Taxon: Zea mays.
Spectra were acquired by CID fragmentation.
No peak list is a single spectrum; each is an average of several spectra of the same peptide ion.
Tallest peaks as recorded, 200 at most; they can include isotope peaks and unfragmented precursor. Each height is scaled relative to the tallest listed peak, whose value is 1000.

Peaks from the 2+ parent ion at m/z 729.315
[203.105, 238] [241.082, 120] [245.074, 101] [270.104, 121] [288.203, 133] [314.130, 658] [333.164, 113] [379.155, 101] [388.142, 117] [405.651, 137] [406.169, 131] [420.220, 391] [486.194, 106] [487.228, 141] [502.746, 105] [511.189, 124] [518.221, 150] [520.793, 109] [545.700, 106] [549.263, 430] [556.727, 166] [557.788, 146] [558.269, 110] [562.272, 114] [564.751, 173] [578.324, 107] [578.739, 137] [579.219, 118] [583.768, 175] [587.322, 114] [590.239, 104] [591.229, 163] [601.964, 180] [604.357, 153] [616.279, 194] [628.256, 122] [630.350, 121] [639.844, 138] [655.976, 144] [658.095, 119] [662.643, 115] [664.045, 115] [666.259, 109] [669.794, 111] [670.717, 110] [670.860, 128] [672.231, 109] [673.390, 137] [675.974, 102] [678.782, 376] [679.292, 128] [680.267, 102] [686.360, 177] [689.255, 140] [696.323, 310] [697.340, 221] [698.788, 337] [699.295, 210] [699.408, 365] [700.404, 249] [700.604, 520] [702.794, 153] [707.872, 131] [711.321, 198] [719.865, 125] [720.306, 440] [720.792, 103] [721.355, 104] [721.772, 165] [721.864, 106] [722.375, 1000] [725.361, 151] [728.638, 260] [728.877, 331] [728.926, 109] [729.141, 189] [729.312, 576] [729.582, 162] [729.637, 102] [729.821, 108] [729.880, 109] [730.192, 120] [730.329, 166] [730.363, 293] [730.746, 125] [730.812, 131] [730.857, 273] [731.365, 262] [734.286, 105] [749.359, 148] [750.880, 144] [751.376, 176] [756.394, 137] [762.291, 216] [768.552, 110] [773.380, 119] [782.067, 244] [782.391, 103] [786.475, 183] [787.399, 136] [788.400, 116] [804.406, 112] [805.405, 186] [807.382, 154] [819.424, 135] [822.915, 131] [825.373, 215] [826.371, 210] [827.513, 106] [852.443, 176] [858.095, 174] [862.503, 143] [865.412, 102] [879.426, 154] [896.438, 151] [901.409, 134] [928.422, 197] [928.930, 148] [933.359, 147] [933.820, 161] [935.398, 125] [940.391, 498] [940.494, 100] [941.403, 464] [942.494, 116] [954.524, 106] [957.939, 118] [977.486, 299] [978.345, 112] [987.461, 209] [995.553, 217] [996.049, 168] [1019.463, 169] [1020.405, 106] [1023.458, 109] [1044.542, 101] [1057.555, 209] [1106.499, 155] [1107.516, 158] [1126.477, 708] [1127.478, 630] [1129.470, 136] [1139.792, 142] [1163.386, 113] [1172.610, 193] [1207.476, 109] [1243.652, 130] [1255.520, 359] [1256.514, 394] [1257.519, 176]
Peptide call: TTEWDEFEWSK
Estimated probability: 0.99
Alternative assignments: none close
PTMs: none
Intensity explained: 29%
Matched peaks: 420.220 y3, 549.263 y4, 696.323 y5, 825.373 y6, 940.391 y7, 1126.477 y8, 1255.520 y9, 628.256 y9++, 678.782 y10++, 203.105 b2, 518.221 b4, 762.291 b6, 679.292 y5-NH3, 314.130 b3-H2O, 734.286 a6, 720.306 p-H2O++, 720.792 p-NH3++, 729.312 p++, 729.821 p++ isotope, 730.329 p++ 2nd isotope, 826.371 y6 isotope, 941.403 y7 isotope, 1127.478 y8 isotope, 1256.514 y9 isotope, 1257.519 y9 2nd isotope